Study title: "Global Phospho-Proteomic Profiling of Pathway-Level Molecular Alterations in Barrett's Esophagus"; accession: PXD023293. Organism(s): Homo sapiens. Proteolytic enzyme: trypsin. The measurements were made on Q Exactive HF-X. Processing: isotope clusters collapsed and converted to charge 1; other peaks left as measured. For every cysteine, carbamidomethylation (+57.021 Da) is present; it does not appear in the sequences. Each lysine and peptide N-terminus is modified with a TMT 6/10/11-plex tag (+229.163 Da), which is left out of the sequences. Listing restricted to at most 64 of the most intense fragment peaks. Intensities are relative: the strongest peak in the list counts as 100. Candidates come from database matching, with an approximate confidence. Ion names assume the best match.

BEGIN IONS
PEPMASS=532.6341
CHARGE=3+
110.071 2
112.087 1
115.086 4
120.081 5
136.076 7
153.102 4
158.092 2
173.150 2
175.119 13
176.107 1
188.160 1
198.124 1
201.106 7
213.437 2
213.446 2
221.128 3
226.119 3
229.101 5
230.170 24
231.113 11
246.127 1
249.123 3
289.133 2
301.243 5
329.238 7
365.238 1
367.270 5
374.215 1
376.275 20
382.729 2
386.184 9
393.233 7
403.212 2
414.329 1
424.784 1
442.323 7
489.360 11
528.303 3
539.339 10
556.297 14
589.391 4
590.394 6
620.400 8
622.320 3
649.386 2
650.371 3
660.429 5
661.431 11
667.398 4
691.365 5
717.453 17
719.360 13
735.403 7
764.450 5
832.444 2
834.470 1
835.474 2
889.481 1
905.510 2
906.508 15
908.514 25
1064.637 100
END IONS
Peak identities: 376.275 (y1), 539.339 (y2), 667.398 (y3), 764.450 (y4), 382.729 (y4(2+)), 393.233 (b1), 556.297 (b2), 719.360 (b3), 832.444 (b4), 649.386 (y3-18), 650.371 (y3-17), 374.215 (y4-17(2+)), 365.238 (a1), 528.303 (a2), 691.365 (a3), 136.076 (immonium Y), 230.170 (tag ion)
Sequence: YYYIPQYK
Estimated probability: 99%
Next best: nothing close
Mods: only the fixed ones | Formula: C74[13C]8H116N12[15N]2O18 | Calculated monoisotopic mass: 1594.8801 Da | Precursor mass error: +0.2 ppm | Cleavages seen: 7 of 7 | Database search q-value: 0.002 | Residues the ladder does not order: none